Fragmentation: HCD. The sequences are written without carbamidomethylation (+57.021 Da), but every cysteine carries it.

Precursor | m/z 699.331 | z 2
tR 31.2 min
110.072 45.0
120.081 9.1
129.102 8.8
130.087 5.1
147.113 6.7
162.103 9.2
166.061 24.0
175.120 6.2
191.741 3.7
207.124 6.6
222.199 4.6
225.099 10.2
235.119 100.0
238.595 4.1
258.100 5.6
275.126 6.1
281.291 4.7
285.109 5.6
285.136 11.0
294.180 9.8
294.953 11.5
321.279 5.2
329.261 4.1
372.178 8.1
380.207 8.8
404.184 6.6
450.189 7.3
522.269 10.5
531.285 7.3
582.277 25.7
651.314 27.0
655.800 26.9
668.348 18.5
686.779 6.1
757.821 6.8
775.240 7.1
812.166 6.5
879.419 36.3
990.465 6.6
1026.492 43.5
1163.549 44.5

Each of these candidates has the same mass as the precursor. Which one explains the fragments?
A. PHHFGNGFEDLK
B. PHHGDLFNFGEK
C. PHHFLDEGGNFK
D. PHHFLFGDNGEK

Option: C; peptide: PHHFLDEGGNFK. The matched b and y ions number 7 for A, 6 for B, 10 for C and 7 for D.

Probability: 0.99
Marked peaks: 110.072 (imm(H)) | 120.081 (imm(F)) | 129.102 (y(1)-H2O) | 130.087 (y(1)-NH3) | 147.113 (y(1)) | 207.124 (a(2)) | 235.119 (b(2)) | 275.126 (internal HH) | 285.136 (internal HF) | 294.180 (y(2)) | 372.178 (b(3)) | 522.269 (y(5)) | 582.277 (y(10) 2+) | 651.314 (y(6)) | 879.419 (y(8)) | 1026.492 (y(9)) | 1163.549 (y(10))